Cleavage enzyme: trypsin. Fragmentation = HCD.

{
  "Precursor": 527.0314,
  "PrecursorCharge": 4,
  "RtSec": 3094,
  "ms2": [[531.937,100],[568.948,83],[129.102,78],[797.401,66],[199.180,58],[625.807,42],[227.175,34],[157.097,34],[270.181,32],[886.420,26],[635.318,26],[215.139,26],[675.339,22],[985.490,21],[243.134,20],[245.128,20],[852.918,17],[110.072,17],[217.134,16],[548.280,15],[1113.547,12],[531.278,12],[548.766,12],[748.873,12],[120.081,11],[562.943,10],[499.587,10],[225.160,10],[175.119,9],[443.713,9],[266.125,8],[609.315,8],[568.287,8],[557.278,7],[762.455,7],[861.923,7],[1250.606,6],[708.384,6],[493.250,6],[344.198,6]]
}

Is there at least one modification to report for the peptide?
Yes. Modification list: deamidation on Q10 and carbamidomethylation on C16.

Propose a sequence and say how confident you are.
1) GVLLEPFVHQ[Deamidated]VGGHSC[Carbamidomethyl]VLR [very high, 98%]

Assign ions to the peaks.
110.072 -> imm H, 120.081 -> imm F, 129.102 -> a2, 157.097 -> b2, 175.119 -> y1, 199.180 -> int LL-CO, 215.139 -> int LE-CO, 217.134 -> int PF-CO, 227.175 -> int LL, 243.134 -> int LE, 245.128 -> int PF, 270.181 -> b3, 344.198 -> int PFV, 499.587 -> y13+++, 531.937 -> y14+++, 548.766 -> y10-NH3++, 557.278 -> y10++, 625.807 -> y11++, 675.339 -> y12++, 748.873 -> y13++, 797.401 -> y14++, 852.918 -> y15-H2O++, 861.923 -> y15++, 1113.547 -> y10, 1250.606 -> y11

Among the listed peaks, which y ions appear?
y1, y10, y11, y12, y13, y14 and y15.

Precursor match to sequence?
A theoretical m/z of 527.0295 puts the error at +3.7 ppm.

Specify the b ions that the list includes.
b2 and b3.